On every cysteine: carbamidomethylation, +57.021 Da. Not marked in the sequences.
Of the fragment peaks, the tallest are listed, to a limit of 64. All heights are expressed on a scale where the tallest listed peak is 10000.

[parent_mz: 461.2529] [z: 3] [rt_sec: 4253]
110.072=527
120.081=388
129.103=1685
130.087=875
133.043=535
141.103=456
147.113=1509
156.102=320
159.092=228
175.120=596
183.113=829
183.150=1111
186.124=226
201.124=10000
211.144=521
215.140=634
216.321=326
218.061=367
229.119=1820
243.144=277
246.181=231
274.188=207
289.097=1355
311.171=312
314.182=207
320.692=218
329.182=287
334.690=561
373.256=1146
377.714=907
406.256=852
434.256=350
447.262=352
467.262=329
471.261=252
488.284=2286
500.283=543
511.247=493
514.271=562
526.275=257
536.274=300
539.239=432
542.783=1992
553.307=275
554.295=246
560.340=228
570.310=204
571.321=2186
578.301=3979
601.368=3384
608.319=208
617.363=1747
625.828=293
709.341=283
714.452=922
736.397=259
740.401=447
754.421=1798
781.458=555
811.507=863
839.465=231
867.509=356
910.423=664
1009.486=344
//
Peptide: LEDGKVTITFMK
How sure: strong, 90%
Other possibilities: -
Modifications: none; Elemental formula: C62H104N14O19S; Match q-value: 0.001; Source protein: Serine/threonine-protein phosphatase 5 (Ppp5c, Q60676); Protein positions: 181-192; Species: Mus musculus; Order taken from the database: L1-E2, D3-K5, T7-I8, T9-M11
Interpreted peaks:
* 120.081 = imm. F
* 129.103 = y_1-H2O+
* 130.087 = y_1-NH3+
* 147.113 = y_1+
* 215.140 = a_2+
* 311.171 = y_5-H2O++
* 526.275 = y_4+
* 570.310 = y_10++
* 625.828 = y_11-H2O++
* 740.401 = y_6+
* 839.465 = y_7+
Further peaks fit a co-eluting peptide: NKTGVAPIIDVVR, charge 3, m/z 461.28; its peaks: y_1+ 175.120, b_2+ 243.144, y_2+ 274.188, y_3+ 373.256, y_4+ 488.284, b_5+ 500.283, b_6+ 571.321, y_5+ 601.368, y_6+ 714.452, b_8+ 781.458, y_7+ 811.507

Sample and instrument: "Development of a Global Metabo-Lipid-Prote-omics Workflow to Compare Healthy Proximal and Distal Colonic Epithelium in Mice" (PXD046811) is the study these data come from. Sample source (organism): Mus musculus. Experimental condition: genotype: wild type; health: healthy. Digest: trypsin. Instrument and fragmentation method: Q Exactive HF-X, HCD.